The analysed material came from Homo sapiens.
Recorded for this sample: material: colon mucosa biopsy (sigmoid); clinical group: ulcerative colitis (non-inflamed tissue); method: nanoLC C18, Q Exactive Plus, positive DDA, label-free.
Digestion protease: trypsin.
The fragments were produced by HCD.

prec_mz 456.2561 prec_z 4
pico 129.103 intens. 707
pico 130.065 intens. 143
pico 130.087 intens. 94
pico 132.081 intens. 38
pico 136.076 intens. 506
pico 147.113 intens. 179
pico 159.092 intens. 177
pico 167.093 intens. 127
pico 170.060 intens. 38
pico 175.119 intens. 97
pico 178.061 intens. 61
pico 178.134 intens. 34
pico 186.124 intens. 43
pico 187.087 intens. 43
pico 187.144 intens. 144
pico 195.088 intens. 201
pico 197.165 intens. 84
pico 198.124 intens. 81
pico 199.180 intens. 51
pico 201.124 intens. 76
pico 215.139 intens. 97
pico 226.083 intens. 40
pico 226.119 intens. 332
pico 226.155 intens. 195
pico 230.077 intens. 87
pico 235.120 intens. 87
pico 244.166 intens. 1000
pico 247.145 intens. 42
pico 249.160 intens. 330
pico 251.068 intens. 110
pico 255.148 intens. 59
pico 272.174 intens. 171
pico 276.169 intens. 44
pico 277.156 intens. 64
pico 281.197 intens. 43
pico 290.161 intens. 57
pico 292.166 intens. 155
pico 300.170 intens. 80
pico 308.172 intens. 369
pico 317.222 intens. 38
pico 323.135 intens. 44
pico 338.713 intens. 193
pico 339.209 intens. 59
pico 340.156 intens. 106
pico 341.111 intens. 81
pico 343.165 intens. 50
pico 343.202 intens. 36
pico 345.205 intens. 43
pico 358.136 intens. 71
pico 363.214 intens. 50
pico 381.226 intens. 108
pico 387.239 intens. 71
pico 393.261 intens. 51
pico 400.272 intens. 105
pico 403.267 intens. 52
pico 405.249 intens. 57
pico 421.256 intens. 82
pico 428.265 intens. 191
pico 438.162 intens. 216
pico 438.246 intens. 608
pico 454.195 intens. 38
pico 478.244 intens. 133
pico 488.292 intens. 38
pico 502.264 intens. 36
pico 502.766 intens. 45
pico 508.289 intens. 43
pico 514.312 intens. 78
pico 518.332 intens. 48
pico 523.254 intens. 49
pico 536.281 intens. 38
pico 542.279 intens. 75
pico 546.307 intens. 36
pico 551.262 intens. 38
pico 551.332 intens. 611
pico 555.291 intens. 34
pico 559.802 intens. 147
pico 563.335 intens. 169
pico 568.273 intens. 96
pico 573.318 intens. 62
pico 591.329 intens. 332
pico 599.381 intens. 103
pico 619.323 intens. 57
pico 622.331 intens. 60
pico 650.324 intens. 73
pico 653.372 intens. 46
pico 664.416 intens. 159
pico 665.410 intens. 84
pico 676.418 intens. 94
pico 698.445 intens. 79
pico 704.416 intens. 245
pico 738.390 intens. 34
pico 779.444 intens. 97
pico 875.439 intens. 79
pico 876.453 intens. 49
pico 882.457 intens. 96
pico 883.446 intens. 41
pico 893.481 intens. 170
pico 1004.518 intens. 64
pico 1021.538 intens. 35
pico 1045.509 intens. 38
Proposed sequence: LYKWLPQNDLLGHPK [50%] / LYKWIPQNDLLGHPK [50%]
Annotated peaks (first sequence): 129.103 [y1-H2O] | 130.087 [y1-NH3] | 136.076 [imm(Y)] | 147.113 [y1] | 159.092 [imm(W)] | 167.093 [internal GH-CO] | 195.088 [internal GH] | 198.124 [internal PQ-CO] | 226.119 [internal PQ] | 226.155 [y2-H2O] | 230.077 [internal ND] | 235.120 [internal HP] | 244.166 [y2] | 249.160 [a2] | 272.174 [internal WL-CO] | 276.169 [y5 2+] | 277.156 [b2] | 292.166 [internal YK] | 300.170 [internal WL] | 308.172 [internal LGH] | 343.165 [internal NDL] | 358.136 [internal QND] | 363.214 [y3-H2O] | 381.226 [y3] | 387.239 [b3-H2O] | 405.249 [b3] | 421.256 [internal LLGH] | 428.265 [internal KWL] | 438.246 [y4] | 478.244 [internal YKW] | 502.264 [y9-H2O 2+] | 502.766 [y9-NH3 2+] | 551.332 [y5] | 559.802 [y10 2+] | 563.335 [a4] | 568.273 [internal PQNDL] | 573.318 [b4-H2O] | 591.329 [b4] | 664.416 [y6] | 676.418 [a5] | 704.416 [b5] | 779.444 [y7] | 876.453 [y8-NH3] | 893.481 [y8] | 1004.518 [y9-NH3] | 1021.538 [y9]